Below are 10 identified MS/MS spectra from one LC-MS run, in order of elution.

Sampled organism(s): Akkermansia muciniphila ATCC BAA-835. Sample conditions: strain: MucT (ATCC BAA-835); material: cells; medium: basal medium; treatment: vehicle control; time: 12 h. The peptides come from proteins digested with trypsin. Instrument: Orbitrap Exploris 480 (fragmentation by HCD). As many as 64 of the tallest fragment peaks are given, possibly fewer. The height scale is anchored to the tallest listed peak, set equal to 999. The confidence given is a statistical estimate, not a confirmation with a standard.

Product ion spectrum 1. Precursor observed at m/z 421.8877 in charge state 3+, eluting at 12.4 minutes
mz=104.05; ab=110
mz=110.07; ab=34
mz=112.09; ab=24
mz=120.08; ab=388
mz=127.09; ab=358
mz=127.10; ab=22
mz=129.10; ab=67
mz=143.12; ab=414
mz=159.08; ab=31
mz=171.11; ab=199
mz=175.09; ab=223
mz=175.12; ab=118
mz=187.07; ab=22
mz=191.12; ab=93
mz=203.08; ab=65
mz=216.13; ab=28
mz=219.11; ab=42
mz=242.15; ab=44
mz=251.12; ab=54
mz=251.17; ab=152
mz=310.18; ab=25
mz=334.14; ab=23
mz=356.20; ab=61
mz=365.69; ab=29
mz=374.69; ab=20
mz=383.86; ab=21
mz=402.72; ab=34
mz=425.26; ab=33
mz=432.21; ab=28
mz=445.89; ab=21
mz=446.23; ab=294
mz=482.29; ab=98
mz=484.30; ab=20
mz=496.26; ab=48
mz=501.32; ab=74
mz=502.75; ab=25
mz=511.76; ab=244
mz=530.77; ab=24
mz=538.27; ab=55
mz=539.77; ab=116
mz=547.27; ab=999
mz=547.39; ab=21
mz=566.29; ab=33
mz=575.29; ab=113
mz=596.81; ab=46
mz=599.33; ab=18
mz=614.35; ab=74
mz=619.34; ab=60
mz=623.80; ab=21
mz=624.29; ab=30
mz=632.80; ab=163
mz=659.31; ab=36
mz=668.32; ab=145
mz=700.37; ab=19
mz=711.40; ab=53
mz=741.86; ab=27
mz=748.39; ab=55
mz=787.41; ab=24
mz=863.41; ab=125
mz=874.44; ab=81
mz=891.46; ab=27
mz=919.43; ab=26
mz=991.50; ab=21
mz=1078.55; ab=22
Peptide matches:
* AVAMSSTDGLRR (high, 99%)
Mods: none
Theoretical neutral mass: 1262.6401 Da
Matched intensity: 50%
Source protein: ATP synthase subunit beta (atpD, B2UNX4)
Peak labels: {"175.12": "y1", "501.32": "y4", "251.17": "y4++", "402.72": "y7++", "891.46": "y8", "446.23": "y8++", "511.76": "y9++", "547.27": "y10++", "596.81": "y11++", "171.11": "b2", "242.15": "b3", "484.30": "y4-NH3", "599.33": "y5-NH3", "700.37": "y6-NH3", "787.41": "y7-NH3", "874.44": "y8-NH3", "502.75": "y9-H2O++", "538.27": "y10-H2O++", "143.12": "a2", "104.05": "immonium M", "112.09": "immonium R-NH3"}
Probable second peptide in the scan: AMFADASKDEHGHLR (4+), giving b2 203.08, y3 425.26, y4 482.29, y5 619.34, y6 748.39, y7 863.41, y8 991.50

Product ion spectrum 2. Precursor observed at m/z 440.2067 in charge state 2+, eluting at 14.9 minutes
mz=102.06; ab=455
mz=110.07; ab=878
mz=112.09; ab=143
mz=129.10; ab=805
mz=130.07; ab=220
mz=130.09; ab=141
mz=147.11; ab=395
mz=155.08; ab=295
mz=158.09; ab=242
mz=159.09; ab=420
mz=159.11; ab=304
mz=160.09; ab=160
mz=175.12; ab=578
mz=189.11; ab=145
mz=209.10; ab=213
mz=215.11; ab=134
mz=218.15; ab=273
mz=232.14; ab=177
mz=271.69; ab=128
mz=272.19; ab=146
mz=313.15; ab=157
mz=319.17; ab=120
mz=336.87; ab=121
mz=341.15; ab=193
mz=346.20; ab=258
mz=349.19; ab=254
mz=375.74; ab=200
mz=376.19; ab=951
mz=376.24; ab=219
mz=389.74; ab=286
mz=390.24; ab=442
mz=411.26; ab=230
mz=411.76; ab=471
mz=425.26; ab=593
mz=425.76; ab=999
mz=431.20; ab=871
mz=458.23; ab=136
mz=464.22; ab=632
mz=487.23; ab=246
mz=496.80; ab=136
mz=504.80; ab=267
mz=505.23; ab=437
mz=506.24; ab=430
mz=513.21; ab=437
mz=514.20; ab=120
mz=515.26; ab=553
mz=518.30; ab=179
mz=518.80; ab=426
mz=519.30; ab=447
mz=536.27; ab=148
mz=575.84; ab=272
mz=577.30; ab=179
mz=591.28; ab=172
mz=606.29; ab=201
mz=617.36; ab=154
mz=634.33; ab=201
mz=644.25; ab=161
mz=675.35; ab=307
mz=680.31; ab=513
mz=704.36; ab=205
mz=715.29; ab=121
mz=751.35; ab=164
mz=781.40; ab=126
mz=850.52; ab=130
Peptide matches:
* QACLDMAK (high, 99%)
Mods: none
Theoretical neutral mass: 878.3990 Da
Matched intensity: 25%
Source protein: indole-3-glycerol-phosphate synthase (Amuc_1533, B2ULG7)
Peak labels: {"147.11": "y1", "218.15": "y2", "349.19": "y3", "464.22": "y4", "577.30": "y5", "680.31": "y6", "751.35": "y7", "129.10": "y1-H2O", "130.09": "y1-NH3", "513.21": "b5-H2O", "644.25": "b6-H2O", "715.29": "b7-H2O", "431.20": "precursor-H2O++"}

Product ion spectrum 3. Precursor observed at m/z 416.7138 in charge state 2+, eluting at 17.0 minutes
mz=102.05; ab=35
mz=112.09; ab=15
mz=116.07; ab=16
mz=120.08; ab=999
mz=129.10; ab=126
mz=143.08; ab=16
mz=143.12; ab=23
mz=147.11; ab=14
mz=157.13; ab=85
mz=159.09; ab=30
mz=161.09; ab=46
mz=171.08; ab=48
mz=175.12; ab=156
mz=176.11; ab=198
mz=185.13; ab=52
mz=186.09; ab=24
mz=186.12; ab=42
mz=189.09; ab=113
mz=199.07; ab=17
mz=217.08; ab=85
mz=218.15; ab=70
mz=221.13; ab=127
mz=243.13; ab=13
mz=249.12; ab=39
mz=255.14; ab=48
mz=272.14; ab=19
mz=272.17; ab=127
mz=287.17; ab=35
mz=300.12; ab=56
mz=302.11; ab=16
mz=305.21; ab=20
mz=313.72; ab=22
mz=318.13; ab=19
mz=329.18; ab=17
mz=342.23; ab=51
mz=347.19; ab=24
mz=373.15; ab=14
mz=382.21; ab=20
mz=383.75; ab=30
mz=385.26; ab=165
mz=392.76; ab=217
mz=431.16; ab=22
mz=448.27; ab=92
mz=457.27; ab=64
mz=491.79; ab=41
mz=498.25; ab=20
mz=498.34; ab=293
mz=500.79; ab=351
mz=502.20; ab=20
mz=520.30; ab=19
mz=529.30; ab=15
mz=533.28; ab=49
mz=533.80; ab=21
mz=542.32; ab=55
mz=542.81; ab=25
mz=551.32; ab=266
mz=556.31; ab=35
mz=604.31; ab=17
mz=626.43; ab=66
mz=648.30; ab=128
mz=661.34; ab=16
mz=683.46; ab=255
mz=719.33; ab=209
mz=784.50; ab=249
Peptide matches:
* LADWEAK (fairly high, 90%)
Mods: none
Theoretical neutral mass: 831.4127 Da
Matched intensity: 14%
Source protein: Valine--tRNA ligase (valS, B2UMS7)
Peak labels: {"147.11": "y1", "218.15": "y2", "347.19": "y3", "648.30": "y5", "719.33": "y6", "185.13": "b2", "129.10": "y1-H2O", "329.18": "y3-H2O", "157.13": "a2", "102.05": "immonium E", "159.09": "immonium W"}
Probable second peptide in the scan: FTSETGKILPR (3+), giving y1 175.12, b2 249.12, y2 272.17, y3 385.26, y4 498.34, y5 626.43, y6 683.46, y7 784.50

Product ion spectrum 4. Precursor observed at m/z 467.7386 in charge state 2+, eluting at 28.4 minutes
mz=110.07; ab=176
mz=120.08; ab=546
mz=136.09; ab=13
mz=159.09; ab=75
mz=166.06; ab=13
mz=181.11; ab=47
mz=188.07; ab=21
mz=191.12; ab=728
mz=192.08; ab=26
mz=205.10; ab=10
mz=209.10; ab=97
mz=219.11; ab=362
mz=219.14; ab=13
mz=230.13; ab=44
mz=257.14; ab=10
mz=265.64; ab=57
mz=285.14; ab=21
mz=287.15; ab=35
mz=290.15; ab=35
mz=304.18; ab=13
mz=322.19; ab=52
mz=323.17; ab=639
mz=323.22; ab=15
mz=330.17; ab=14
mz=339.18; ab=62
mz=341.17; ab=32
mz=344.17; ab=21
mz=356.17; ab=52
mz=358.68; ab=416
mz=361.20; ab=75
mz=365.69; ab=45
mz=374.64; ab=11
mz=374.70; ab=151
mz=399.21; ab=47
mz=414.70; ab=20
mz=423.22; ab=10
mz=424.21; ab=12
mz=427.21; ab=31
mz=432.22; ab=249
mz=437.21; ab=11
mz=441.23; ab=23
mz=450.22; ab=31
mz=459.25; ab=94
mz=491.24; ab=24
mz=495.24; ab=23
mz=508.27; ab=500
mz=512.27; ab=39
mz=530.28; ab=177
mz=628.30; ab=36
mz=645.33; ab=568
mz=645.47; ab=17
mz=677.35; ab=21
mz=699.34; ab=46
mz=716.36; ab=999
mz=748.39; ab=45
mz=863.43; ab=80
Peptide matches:
* AFAHFRW (high, 99%)
Mods: none
Theoretical neutral mass: 933.4610 Da
Matched intensity: 85%
Source protein: Small ribosomal subunit protein uS7 (rpsG, B2UMU3)
Peak labels: {"205.10": "y1", "361.20": "y2", "508.27": "y3", "645.33": "y4", "323.17": "y4++", "716.36": "y5", "358.68": "y5++", "863.43": "y6", "432.22": "y6++", "219.11": "b2", "290.15": "b3", "427.21": "b4", "365.69": "b6++", "344.17": "y2-NH3", "491.24": "y3-NH3", "628.30": "y4-NH3", "699.34": "y5-NH3", "191.12": "a2", "399.21": "a4", "181.11": "internal-AH-CO", "209.10": "internal-AH", "285.14": "internal-HF", "304.18": "internal-FR", "356.17": "internal-FAH", "441.23": "internal-HFR", "512.27": "internal-AHFR", "110.07": "immonium H", "120.08": "immonium F", "159.09": "immonium W"}

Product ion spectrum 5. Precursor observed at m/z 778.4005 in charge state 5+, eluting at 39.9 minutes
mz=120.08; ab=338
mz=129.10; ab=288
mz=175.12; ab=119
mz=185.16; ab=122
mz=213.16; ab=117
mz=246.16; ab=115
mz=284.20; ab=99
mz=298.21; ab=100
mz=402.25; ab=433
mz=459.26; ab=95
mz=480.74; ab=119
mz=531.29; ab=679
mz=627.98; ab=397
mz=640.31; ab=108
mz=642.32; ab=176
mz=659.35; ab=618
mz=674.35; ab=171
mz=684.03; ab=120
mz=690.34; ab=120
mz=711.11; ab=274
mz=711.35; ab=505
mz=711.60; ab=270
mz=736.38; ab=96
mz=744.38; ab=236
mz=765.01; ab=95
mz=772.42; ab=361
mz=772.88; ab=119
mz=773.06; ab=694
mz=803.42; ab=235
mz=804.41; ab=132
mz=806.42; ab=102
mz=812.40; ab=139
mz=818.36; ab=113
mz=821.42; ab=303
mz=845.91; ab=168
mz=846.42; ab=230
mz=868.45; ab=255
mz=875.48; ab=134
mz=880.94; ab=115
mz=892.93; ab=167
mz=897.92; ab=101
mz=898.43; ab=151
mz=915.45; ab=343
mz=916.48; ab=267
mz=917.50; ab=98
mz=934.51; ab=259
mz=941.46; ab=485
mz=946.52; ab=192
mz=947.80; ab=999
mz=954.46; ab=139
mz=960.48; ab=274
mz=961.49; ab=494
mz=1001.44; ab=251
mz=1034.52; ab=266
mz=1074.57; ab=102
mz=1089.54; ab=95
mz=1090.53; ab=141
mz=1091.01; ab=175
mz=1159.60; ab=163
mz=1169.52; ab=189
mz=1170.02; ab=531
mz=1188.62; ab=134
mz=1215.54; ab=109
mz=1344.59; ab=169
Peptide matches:
* QGDIFIFLIPPPDKEPAQPPSEGTMKELTAGAEHAR (fairly high, 90%)
Mods: none
Theoretical neutral mass: 3886.9564 Da
Matched intensity: 31%
Source protein: alpha-L-fucosidase (Amuc_0010, B2UL68)
Peak labels: {"175.12": "y1", "246.16": "y2", "640.31": "y6", "711.35": "y7", "812.40": "y8", "736.38": "y14++", "892.93": "y17++", "941.46": "y18++", "627.98": "y18+++", "1089.54": "y21++", "915.45": "y26+++", "947.80": "y27+++", "674.35": "b6", "821.42": "b7", "934.51": "b8", "120.08": "immonium F"}

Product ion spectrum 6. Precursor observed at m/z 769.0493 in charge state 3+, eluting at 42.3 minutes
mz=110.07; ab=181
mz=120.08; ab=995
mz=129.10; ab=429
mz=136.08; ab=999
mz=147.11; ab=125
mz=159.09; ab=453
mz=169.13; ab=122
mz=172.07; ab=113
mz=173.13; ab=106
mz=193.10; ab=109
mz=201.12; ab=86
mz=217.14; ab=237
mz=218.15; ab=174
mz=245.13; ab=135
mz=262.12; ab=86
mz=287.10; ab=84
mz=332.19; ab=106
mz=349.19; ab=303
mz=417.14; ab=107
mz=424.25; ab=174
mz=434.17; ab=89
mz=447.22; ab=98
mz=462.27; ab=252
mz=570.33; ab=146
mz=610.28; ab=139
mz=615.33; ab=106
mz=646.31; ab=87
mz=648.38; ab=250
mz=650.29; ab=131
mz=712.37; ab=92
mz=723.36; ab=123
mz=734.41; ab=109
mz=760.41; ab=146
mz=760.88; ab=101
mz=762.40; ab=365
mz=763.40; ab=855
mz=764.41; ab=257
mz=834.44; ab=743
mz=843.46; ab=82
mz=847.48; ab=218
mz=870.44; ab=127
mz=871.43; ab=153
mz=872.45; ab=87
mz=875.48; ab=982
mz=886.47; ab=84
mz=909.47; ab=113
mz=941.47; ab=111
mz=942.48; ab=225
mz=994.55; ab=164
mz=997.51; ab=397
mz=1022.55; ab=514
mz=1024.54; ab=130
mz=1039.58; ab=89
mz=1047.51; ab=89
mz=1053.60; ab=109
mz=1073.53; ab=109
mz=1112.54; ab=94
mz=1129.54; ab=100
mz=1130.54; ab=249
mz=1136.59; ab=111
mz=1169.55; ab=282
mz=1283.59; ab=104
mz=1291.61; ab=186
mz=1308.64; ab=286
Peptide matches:
* IMVRDFLFNGDYADSVIMAK (high, 99%)
Mods: none
Theoretical neutral mass: 2304.1283 Da
Matched intensity: 68%
Source protein: Uncharacterized protein (Amuc_1828, B2UN35)
Peak labels: {"147.11": "y1", "218.15": "y2", "349.19": "y3", "462.27": "y4", "648.38": "y6", "763.40": "y7", "834.44": "y8", "997.51": "y9", "1169.55": "y11", "1283.59": "y12", "245.13": "b2", "615.33": "b5", "762.40": "b6", "875.48": "b7", "1022.55": "b8", "1136.59": "b9", "1308.64": "b11", "129.10": "y1-H2O", "201.12": "y2-NH3", "1291.61": "b11-NH3", "646.31": "b11-NH3++", "217.14": "a2", "734.41": "a6", "847.48": "a7", "994.55": "a8", "172.07": "internal-NG", "262.12": "internal-FN", "287.10": "internal-NGD", "434.17": "internal-FNGD", "120.08": "immonium F", "136.08": "immonium Y"}
Probable second peptide in the scan: GYWGMAFLYDQGK (2+), giving y3 332.19, y5 610.28, y6 723.36, y8 941.47

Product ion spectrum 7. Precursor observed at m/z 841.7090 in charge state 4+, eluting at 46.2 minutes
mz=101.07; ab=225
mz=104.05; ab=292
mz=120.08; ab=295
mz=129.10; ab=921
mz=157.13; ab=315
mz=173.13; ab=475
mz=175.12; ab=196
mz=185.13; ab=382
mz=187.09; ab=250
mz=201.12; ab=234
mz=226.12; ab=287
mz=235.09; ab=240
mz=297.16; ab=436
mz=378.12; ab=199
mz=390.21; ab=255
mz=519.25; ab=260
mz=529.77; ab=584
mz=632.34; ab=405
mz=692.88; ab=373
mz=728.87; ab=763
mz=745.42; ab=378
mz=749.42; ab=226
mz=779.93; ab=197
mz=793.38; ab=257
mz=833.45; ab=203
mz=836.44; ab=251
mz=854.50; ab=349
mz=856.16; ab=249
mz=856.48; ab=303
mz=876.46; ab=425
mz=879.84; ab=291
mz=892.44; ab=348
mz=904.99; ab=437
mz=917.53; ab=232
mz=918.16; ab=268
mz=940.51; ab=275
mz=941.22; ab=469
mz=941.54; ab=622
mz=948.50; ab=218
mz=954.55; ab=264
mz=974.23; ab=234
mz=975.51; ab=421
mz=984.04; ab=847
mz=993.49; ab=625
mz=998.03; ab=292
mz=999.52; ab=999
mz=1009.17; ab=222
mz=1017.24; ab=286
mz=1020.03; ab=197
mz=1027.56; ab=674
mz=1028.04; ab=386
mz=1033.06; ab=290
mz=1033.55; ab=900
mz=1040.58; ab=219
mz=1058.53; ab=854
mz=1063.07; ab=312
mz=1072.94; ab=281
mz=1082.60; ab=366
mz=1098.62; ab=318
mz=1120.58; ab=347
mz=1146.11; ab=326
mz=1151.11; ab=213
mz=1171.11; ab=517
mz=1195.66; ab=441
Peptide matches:
* KVDPTLKVEVYLHDGEAVAPGAVVMLIEGSAR (fairly high, 90%)
Mods: none
Theoretical neutral mass: 3362.7908 Da
Matched intensity: 10%
Source protein: Probable nicotinate-nucleotide pyrophosphorylase [carboxylating] (Amuc_1263, B2URK3)
Peak labels: {"175.12": "y1", "390.21": "y4", "519.25": "y5", "632.34": "y6", "745.42": "y7", "876.46": "y8", "1033.06": "b19++", "104.05": "immonium M"}

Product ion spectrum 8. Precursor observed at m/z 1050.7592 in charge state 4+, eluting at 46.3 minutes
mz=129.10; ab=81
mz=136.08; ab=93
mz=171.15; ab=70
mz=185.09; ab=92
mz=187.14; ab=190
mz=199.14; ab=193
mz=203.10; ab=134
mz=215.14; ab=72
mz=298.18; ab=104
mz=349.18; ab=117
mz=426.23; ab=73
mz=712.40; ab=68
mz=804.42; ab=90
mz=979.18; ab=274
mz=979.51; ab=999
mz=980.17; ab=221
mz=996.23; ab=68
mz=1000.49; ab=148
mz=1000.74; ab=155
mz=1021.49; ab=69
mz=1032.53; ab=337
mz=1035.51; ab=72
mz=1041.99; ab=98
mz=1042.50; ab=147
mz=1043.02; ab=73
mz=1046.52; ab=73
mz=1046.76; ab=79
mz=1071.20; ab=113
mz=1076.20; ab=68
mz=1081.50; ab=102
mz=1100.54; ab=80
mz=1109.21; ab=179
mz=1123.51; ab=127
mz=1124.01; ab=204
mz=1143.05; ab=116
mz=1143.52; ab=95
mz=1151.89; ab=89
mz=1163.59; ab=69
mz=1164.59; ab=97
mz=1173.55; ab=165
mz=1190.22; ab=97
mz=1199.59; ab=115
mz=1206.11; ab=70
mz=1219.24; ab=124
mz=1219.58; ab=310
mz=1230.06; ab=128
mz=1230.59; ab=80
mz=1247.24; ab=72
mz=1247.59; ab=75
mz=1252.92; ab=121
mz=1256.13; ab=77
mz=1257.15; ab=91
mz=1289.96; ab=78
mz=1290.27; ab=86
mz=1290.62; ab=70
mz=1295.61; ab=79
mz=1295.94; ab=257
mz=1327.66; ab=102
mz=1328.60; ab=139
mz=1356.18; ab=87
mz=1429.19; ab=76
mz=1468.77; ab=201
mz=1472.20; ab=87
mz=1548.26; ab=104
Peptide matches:
* TTIGATSDENDPNATGWLRPETAQSIFCQYKNILDSSR (fairly high, 90%)
Mods: none
Theoretical neutral mass: 4198.9866 Da
Matched intensity: 29%
Source protein: glycine--tRNA ligase (Amuc_1774, B2UMN6)
Peak labels: {"349.18": "y3", "804.42": "y7", "1100.54": "y19++", "1548.26": "y27++", "1032.53": "y27+++", "1151.89": "y30+++", "1190.22": "y31+++", "1219.24": "y32+++", "1252.92": "y33+++", "1295.61": "y35+++", "203.10": "b2", "1043.02": "y18-H2O++", "185.09": "b2-H2O", "298.18": "b3-H2O", "426.23": "b5-H2O", "1429.19": "b27-NH3++", "136.08": "immonium Y", "1219.58": "y32+++ iso1", "1295.94": "y35+++ iso1"}

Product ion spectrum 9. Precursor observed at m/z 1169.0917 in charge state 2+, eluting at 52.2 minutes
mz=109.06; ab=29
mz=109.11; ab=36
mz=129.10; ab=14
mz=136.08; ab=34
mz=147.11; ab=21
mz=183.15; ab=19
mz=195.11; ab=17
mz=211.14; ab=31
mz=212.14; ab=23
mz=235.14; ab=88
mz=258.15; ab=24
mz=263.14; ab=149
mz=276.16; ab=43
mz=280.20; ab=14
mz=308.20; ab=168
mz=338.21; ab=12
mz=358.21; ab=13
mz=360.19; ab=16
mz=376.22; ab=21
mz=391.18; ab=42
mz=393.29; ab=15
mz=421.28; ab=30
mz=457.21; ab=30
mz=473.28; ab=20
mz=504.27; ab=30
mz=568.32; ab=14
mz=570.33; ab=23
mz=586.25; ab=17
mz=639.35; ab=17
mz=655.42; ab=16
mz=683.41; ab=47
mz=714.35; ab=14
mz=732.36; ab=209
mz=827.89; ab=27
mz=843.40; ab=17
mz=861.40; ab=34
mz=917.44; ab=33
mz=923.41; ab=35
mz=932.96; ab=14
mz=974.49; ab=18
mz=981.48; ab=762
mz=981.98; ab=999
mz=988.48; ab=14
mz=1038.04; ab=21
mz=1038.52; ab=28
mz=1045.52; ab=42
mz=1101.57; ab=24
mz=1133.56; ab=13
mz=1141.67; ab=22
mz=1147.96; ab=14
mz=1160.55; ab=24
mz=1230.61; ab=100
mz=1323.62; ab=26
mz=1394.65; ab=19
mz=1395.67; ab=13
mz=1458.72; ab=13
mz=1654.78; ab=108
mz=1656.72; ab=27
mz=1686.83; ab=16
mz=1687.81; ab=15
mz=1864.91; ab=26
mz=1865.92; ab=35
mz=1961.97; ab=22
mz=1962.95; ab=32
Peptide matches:
* YVLPPLPYAYDALEPMLDEK (high, 99%)
Mods: none
Theoretical neutral mass: 2336.1650 Da
Matched intensity: 85%
Source protein: Superoxide dismutase (Amuc_1592, B2ULM5)
Peak labels: {"147.11": "y1", "276.16": "y2", "391.18": "y3", "504.27": "y4", "732.36": "y6", "861.40": "y7", "974.49": "y8", "1045.52": "y9", "1160.55": "y10", "1323.62": "y11", "1394.65": "y12", "1654.78": "y14", "827.89": "y14++", "1864.91": "y16", "932.96": "y16++", "1961.97": "y17", "981.48": "y17++", "263.14": "b2", "376.22": "b3", "473.28": "b4", "570.33": "b5", "683.41": "b6", "129.10": "y1-H2O", "258.15": "y2-H2O", "714.35": "y6-H2O", "843.40": "y7-H2O", "358.21": "b3-H2O", "235.14": "a2", "655.42": "a6", "183.15": "internal-LP-CO", "195.11": "internal-PP", "211.14": "internal-LP", "308.20": "internal-LPP", "421.28": "internal-LPPL", "457.21": "internal-PMLD", "586.25": "internal-PMLDE", "639.35": "internal-PPLPYA", "136.08": "immonium Y", "981.98": "y17++ iso1", "1865.92": "y16 iso1"}

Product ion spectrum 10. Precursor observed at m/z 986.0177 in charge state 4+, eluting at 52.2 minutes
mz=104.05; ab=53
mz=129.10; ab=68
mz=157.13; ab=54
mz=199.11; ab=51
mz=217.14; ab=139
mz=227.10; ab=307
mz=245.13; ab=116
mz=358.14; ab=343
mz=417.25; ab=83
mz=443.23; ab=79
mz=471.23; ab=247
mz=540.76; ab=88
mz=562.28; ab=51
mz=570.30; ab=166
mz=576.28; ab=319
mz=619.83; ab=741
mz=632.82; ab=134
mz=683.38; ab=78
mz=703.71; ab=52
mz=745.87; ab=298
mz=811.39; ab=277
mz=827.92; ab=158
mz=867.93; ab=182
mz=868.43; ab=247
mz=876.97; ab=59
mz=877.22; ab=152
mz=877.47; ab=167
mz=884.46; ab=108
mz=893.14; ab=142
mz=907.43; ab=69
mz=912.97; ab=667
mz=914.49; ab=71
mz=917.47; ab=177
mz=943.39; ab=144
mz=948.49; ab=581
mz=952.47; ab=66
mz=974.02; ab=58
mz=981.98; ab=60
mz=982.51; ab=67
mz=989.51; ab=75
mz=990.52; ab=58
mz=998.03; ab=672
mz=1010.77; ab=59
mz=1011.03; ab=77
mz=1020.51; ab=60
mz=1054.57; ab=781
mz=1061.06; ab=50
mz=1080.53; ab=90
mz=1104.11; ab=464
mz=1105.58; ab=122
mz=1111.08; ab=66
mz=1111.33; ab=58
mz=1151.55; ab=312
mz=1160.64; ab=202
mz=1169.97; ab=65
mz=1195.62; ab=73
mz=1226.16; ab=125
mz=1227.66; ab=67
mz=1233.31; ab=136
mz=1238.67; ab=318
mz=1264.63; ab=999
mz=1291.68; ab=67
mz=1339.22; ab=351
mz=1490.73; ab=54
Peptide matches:
* MLLEAQHEQALPEMLVIVAGLGIMDPRERPADAAQK (fairly high, 90%)
Mods: none
Theoretical neutral mass: 3940.0373 Da
Matched intensity: 83%
Source protein: RNA helicase (Amuc_0808, B2UQA6)
Peak labels: {"417.25": "y4", "1238.67": "y11", "619.83": "y11++", "827.92": "y15++", "884.46": "y16++", "912.97": "y17++", "948.49": "y18++", "998.03": "y19++", "1054.57": "y20++", "1104.11": "y21++", "1160.64": "y22++", "1226.16": "y23++", "1339.22": "y25++", "893.14": "y25+++", "245.13": "b2", "952.47": "b8", "540.76": "b9++", "1151.55": "b10", "576.28": "b10++", "1264.63": "b11", "632.82": "b11++", "1490.73": "b13", "745.87": "b13++", "811.39": "b14++", "867.93": "b15++", "917.47": "b16++", "974.02": "b17++", "129.10": "y1-H2O", "989.51": "y19-NH3++", "217.14": "a2", "199.11": "internal-PE-CO", "227.10": "internal-PE", "358.14": "internal-PEM", "471.23": "internal-LPEM", "570.30": "internal-PEMLV", "683.38": "internal-PEMLVI", "104.05": "immonium M", "868.43": "b15++ iso1"}